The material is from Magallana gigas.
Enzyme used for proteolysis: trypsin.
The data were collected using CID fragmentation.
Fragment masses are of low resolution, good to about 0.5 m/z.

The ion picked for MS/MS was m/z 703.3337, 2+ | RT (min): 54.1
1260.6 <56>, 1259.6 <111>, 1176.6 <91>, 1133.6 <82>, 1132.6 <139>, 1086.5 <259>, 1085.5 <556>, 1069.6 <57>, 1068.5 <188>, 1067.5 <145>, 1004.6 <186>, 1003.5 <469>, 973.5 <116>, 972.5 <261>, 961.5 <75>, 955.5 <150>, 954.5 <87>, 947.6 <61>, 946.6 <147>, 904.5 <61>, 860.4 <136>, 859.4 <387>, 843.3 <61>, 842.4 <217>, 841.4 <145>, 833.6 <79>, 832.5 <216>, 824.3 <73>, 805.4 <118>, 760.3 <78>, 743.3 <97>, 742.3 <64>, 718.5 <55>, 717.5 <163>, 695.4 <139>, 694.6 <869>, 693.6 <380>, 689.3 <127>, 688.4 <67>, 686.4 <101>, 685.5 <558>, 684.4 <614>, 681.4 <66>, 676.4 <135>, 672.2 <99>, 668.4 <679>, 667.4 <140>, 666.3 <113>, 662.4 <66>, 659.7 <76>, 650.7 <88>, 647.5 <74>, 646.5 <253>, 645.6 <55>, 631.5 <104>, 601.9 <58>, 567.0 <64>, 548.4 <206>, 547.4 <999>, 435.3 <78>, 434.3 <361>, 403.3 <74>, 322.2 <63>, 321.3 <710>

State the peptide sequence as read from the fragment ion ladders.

Precursor: m/z 703.3337; charge: 2+; neutral mass: 1404.653 Da.

y ladder (C-terminus first), start = water + proton (19.018):
y 321.3: +302.3 = a stretch that the mass alone does not identify
y 434.3: +113.0 = L/I
y 547.4: +113.1 = L/I
y 646.5: +99.1 = V
y 717.5: +71.0 = A
y 832.5: +115.0 = D
y 946.6: +114.1 = N
y 1003.5: +56.9 = G
y 1132.6: +129.1 = E
From the final y ion to the whole peptide (MH+): 273.1 = a gap (could be C(+57.02) + L/I, or S + W, in either order)

b series, reading in from the N-terminus, initial value a proton (1.007):
b 403.3: +402.3 = a stretch that the mass alone does not identify
b 689.3: +286.0 = a stretch that the mass alone does not identify
b 760.3: +71.0 = A
b 859.4: +99.1 = V
b 972.5: +113.1 = L/I
b 1085.5: +113.0 = L/I
b 1259.6: +174.1 = perhaps S + S
Gap from the last b ion to MH+ - H2O: 128.0 = K/Q

Together the steps give <gap 273.1>EGNDAVLL<gap 174.1>(K/Q), with each open stretch written as its mass. I and L are not distinguished.

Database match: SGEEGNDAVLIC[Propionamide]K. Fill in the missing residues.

SGE accounts for the 273.1 gap (calc. 273.096).
C[Propionamide] accounts for the 174.1 gap (calc. 174.046).
Its calculated mass is 1404.655 Da, and the precursor gives 1404.653.

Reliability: probable
Labelled peaks: y2 = 321.3, b4 = 403.3, y3 = 434.3, y3 M+1 = 435.3, y4 = 547.4, y4 M+1 = 548.4, y10(2+) = 567.0, y11(2+) = 631.5, y5 = 646.5, y5 M+1 = 647.5, b7-NH3 = 672.2, b7 = 689.3, precursor-H2O(2+) = 694.6, y6 = 717.5, y6 M+1 = 718.5, b8-H2O = 742.3, b8-NH3 = 743.3, b8 = 760.3, y7 = 832.5, y7 M+1 = 833.6, b9-H2O = 841.4, b9-NH3 = 842.4, b9-NH3 M+1 = 843.3, b9 = 859.4, b9 M+1 = 860.4, y8 = 946.6, y8 M+1 = 947.6, b10-H2O = 954.5, b10-NH3 = 955.5, b10 = 972.5, b10 M+1 = 973.5, y9 = 1003.5, y9 M+1 = 1004.6, b11-H2O = 1067.5, b11-NH3 = 1068.5, b11-NH3 M+1 = 1069.6, b11 = 1085.5, b11 M+1 = 1086.5, y10 = 1132.6, y10 M+1 = 1133.6, b12 = 1259.6, b12 M+1 = 1260.6